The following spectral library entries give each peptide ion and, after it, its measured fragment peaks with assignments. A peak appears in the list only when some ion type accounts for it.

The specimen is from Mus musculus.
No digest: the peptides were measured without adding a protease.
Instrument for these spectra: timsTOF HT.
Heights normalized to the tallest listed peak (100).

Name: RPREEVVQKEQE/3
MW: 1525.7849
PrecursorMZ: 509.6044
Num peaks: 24
258.107 7 y2-H2O
259.090 6 y2-NH3
270.153 4 b4++
276.117 9 y2
334.675 14 b5++
384.210 6 b6++
388.135 5 y3-NH3
405.162 6 y3
433.743 26 b7++
497.775 100 b8++
503.598 22 precursor-H2O+++
503.927 87 precursor-NH3+++
533.255 7 y4
553.311 6 b9-NH3++
561.823 51 b9++
562.326 53 b9++ M+1
617.337 37 b10-H2O++
626.344 38 b10++
651.324 7 b5-NH3
661.317 7 y5
681.860 9 b11-NH3++
685.851 4 y11++
690.370 7 b11++
690.875 7 b11++ M+1
Confidence: firm, 99%

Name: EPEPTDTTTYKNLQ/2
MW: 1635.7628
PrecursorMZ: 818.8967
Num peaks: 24
260.159 28 y2
292.164 11 int(YK)
338.137 17 b3-H2O
374.205 8 y3
502.300 52 y4
536.240 19 b5-H2O
623.284 11 b11-H2O++
632.313 8 y11-H2O++
632.802 10 y11-NH3++
641.321 86 y11++
641.819 100 y11++ M+1
651.258 11 b6-H2O
665.358 40 y5
680.306 12 b12-H2O++
680.806 15 b12-NH3++
736.847 9 b13-H2O++
737.352 17 b13-NH3++
749.379 8 y6-NH3
752.318 14 b7-H2O
766.412 26 y6
810.388 20 precursor-NH3++
867.463 24 y7
968.509 20 y8
1281.633 9 y11
Confidence: good, 90%

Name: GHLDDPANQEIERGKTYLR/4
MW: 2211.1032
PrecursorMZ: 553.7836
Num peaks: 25
195.086 5 b2
318.140 5 b6++
423.202 6 b4
447.270 6 y7++
451.266 4 y3
503.277 4 y8-NH3++
511.789 8 y8++
520.210 9 b5-H2O
538.225 100 b5
549.524 5 precursor-NH3++++
558.958 7 y14+++
559.825 7 y9-NH3++
568.334 62 y9++
632.856 30 y10++
635.275 12 b6
687.883 6 y11-H2O++
688.368 12 y11-NH3++
696.884 22 y11++
697.389 24 y11++ M+1
706.315 16 b7
745.388 23 y12-NH3++
745.892 26 y12-NH3++ M+1
753.903 59 y12++
780.909 7 y13-NH3++
789.424 20 y13++
Confidence: firm, 99%

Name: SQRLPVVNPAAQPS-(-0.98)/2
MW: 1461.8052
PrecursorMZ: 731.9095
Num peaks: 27
202.117 17 y2
312.163 12 y3-H2O
313.148 14 y3-NH3
330.175 9 y3
368.191 58 int(PAAQ)
384.190 6 y4-NH3
447.760 21 b8++
485.282 24 b4
487.282 8 b9-H2O++
496.288 46 b9++
523.294 7 b10-NH3++
531.807 79 b10++
552.278 19 y6-NH3
558.809 7 b11-NH3++
567.325 75 b11++
569.305 72 y6
631.353 35 b12++
679.876 7 b13++
681.404 28 b6
683.350 17 y7
780.475 23 b7
894.517 100 b8
1062.615 9 b10
1105.653 9 a11
1133.639 35 b11
1244.679 7 b12-NH3
1261.704 33 b12
Confidence: firm, 99%